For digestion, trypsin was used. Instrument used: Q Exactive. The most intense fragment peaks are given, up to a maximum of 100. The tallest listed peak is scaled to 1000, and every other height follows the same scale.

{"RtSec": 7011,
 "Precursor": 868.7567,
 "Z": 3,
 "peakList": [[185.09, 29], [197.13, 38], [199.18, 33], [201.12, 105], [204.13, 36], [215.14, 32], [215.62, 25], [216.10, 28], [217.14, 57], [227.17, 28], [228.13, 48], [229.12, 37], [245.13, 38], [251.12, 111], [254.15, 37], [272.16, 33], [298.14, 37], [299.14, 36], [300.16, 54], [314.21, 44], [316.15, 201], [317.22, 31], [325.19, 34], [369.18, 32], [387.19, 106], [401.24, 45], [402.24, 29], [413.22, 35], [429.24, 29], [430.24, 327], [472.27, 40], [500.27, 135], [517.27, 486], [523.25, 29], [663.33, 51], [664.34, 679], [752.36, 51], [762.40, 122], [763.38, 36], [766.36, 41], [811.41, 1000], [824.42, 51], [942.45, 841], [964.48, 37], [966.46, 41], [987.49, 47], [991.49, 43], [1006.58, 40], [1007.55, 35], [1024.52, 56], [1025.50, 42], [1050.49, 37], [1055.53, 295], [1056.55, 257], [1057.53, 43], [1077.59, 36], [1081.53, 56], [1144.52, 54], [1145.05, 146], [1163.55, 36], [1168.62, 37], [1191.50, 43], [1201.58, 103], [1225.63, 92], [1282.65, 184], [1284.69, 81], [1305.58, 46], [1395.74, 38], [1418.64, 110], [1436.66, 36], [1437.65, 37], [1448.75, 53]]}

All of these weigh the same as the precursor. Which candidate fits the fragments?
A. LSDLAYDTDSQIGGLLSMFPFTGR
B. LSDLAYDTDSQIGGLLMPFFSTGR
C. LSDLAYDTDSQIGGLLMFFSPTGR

Option C: LSDLAYDTDSQIGGLLMFFSPTGR. Matching the b and y ions to the spectrum gives 14 for A, 15 for B and 19 for C.

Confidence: 99%
Peak labels: y7 at 811.41, y8 at 942.45, y6 at 664.34, y5 at 517.27, y4 at 430.24, y9 at 1055.53, b3 at 316.15, y12 at 1282.65, y21²⁺ at 1145.05, b5 at 500.27, y14²⁺ at 762.40, b14-H2O at 1418.64, int(SDLA) at 387.19, b2 at 201.12, y11 at 1225.63, int(LM-CO) at 217.14, int(DLA) at 300.16, b6 at 663.33, int(IGG) at 228.13, b12-NH3 at 1305.58, a4 at 401.24, b11-H2O at 1191.50, y13 at 1395.74, int(LM) at 245.13, y10 at 1168.62, b3-H2O at 298.14, int(DL) at 229.12, b14 iso1 at 1437.65, b14 at 1436.66, y4-NH3 at 413.22, int(LL-CO) at 199.18, b4 at 429.24, int(SP) at 185.09, int(LL) at 227.17, int(SQ) at 216.10, y4²⁺ at 215.62